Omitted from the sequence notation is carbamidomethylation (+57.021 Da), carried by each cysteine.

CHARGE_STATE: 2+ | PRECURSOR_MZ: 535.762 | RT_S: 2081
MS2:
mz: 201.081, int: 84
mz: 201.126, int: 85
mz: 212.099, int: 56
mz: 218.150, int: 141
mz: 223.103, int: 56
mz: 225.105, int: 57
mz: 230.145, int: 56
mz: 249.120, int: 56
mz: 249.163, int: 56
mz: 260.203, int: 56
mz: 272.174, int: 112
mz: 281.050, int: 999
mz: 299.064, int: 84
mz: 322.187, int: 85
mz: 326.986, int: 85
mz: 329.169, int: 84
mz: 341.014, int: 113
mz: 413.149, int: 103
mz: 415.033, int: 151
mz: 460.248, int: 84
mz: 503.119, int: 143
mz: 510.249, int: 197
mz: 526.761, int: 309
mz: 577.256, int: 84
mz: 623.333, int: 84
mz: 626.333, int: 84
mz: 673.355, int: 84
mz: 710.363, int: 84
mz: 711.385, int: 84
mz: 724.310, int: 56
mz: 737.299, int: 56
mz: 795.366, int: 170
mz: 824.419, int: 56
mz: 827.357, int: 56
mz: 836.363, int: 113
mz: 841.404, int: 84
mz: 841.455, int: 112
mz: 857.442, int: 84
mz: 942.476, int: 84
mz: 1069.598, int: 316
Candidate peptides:
1) QTMSIYEAK, 99%
Modifications: none
Molecular formula: C46H75N11O16S
Theoretical neutral mass: 1069.5114 Da
Bonds covered: 5 of 8
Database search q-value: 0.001
Protein match: SH3 domain-containing protein (GSONMT00061827001, A0A060XCC4)
Stretches of unproven order: Q1-T2, Y6-E7, A8-K9
Annotated peaks:
* 510.249 = y4
* 218.150 = y2
* 623.333 = y5
* 710.363 = y6
* 841.404 = y7
* 212.099 = b2-H2O

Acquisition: In terms of species, the sample is from Oncorhynchus mykiss. The proteins were cleaved with trypsin. Spectrometer: TripleTOF 5600.